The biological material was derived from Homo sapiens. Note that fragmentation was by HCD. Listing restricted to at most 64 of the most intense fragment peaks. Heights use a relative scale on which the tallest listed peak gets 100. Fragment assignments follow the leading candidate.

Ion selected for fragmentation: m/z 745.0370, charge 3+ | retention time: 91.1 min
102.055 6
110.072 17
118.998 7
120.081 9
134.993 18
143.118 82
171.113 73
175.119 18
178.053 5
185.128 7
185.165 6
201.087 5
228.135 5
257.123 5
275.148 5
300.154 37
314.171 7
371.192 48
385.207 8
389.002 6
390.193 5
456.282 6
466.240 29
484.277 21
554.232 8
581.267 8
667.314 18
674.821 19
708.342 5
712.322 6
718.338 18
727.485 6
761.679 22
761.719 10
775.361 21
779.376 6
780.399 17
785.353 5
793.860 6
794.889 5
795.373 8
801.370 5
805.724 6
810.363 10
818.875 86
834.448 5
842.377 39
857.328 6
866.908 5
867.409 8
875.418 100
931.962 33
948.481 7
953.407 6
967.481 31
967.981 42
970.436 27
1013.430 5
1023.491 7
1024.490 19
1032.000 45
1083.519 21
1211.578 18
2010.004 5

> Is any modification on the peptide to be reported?
No, none.

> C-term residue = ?
It is arginine (R).

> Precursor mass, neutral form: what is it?
2232.089 Da, found by subtracting 1.00728 from the m/z and multiplying the difference by 3.

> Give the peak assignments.
175.12  y1+
466.24  y4+
581.27  y5+
785.35  y7+
842.38  y8+
970.44  y9+
1083.52  y10+
1211.58  y11+
674.82  y12++
718.34  y13++
775.36  y14++
818.88  y15++
875.42  y16++
931.96  y17++
967.48  y18++
1032.00  y19++
171.11  b2+
300.15  b3+
371.19  b4+
484.28  b5+
953.41  y9-NH3+
810.36  y15-NH3++
866.91  y16-NH3++
1023.49  y19-NH3++
143.12  a2+
456.28  a5+
185.13  int AL
201.09  int EA
314.17  int EAL
102.06  immonium E
110.07  immonium H
120.08  immonium F
867.41  y16-NH3++ 13C
967.98  y18++ 13C

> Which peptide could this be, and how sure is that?
#1 AVEALISNSHQLQGGFDGYAR (99%)

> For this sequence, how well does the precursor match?
Expected m/z 745.0381; deviation -1.4 ppm.

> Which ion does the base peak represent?
The m/z 875.418 peak is y16++, meaning the last 16 residues (ISNSHQLQGGFDGYAR), charge 2+.